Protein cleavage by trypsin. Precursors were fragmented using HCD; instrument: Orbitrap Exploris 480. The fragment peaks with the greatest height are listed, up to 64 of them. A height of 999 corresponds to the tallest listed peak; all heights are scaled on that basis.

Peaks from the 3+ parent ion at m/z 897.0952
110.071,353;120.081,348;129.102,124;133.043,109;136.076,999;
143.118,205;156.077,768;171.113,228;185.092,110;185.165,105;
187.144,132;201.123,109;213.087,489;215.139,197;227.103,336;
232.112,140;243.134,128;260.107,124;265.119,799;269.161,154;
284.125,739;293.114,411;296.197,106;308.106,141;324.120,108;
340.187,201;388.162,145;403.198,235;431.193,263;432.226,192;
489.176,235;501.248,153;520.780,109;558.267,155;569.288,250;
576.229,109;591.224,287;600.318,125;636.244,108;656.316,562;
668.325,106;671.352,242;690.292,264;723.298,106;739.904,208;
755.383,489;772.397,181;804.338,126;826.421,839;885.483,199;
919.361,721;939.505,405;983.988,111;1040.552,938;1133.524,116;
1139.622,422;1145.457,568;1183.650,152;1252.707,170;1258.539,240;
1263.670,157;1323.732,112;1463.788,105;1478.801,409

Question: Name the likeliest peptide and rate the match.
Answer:
1. YEPDAFC[Carbamidomethyl]VNDPELVTLAVSHYLH (0.99)

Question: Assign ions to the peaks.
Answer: 136.076 (Y immonium), 1040.552 (y9), 826.421 (y7), 265.119 (a2), 156.077 (y1), 284.125 (int(PDA)), 656.316 (y5), 755.383 (y6), 213.087 (int(PD)), 1139.622 (y10), 293.114 (b2), 1478.801 (y13), 939.505 (y8), 110.071 (H immonium), 120.081 (F immonium), 227.103 (int(EP)), 591.224 (int(PDAFC[Carbamidomethyl])), 690.292 (int(PDAFC[Carbamidomethyl]V)), 431.193 (int(PDAF)), 569.288 (y4), 489.176 (int(C[Carbamidomethyl]VND)), 171.113 (int(AV)), 739.904 (y13^2), 143.118 (int(AV-CO)), 340.187 (int(PEL)), 215.139 (int(TL)), 432.226 (y3), 1252.707 (y11), 269.161 (y2), 501.248 (int(SHYL)), 388.162 (int(SHY)), 308.106 (int(FC[Carbamidomethyl])), 232.112 (int(C[Carbamidomethyl]V-CO)), 187.144 (int(TL-CO)), 243.134 (int(EL)), 260.107 (int(C[Carbamidomethyl]V)), 983.988 (y17^2), 185.092 (int(PD-CO)), 133.043 (C(cam) immonium), 201.123 (int(VT)), 576.229 (b5), 520.780 (y9^2), 723.298 (b6)

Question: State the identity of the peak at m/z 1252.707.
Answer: The ion y11 gives the peak at m/z 1252.707; it corresponds to the last 11 residues (LVTLAVSHYLH), charge 1+.

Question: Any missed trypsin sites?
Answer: No missed cleavages.

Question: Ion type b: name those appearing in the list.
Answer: b2, b5 and b6.